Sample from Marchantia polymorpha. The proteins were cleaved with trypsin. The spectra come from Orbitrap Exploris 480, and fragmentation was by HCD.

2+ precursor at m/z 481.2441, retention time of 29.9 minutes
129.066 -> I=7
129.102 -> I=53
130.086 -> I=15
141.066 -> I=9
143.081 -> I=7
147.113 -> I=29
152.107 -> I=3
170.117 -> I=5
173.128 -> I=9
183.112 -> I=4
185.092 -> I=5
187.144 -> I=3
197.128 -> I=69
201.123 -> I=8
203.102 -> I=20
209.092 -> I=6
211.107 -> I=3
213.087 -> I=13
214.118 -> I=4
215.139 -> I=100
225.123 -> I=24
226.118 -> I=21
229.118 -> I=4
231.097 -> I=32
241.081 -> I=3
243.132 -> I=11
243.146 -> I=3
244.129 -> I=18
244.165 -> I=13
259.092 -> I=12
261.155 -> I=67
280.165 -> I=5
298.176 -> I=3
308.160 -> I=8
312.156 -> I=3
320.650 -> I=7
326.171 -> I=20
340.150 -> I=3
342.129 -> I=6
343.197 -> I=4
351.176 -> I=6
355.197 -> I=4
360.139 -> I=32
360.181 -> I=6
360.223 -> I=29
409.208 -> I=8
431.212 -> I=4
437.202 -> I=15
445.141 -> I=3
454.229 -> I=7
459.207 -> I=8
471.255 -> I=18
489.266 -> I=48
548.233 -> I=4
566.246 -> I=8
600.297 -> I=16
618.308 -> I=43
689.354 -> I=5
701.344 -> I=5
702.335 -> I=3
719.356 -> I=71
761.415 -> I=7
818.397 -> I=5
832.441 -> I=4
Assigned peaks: {"y1 +K": 147.113, "y2 +N": 261.155, "y3 +V": 360.223, "y4 +E": 489.266, "y5 +E": 618.308, "y6 +T": 719.356, "y6++": 360.181, "y7 +L": 832.441, "b2 +EL": 243.132, "y1-H2O": 129.102, "y1-NH3": 130.086, "y2-H2O": 243.146, "y2-NH3": 244.129, "y3-NH3": 343.197, "y4-H2O": 471.255, "y5-H2O": 600.297, "y6-NH3": 702.335, "y6-H2O++": 351.176, "b2-H2O": 225.123, "b3-H2O": 326.171, "a2": 215.139, "EV-CO internal": 201.123, "TE-CO internal": 203.102, "EV-H2O internal": 211.107, "TE-H2O internal": 213.087, "VN internal": 214.118, "EV internal": 229.118, "TE internal": 231.097, "EE-H2O internal": 241.081, "EE internal": 259.092, "TEE-H2O internal": 342.129, "TEE internal": 360.139, "TEEV internal": 459.207}
Shortlist:
1. ELTEEVNK (99%)
Modified residues: none
Theoretical neutral mass: 960.4764 Da
Explained intensity: 73%
Cleavages seen: 7 of 7
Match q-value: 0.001
Protein's organism: Marchantia polymorpha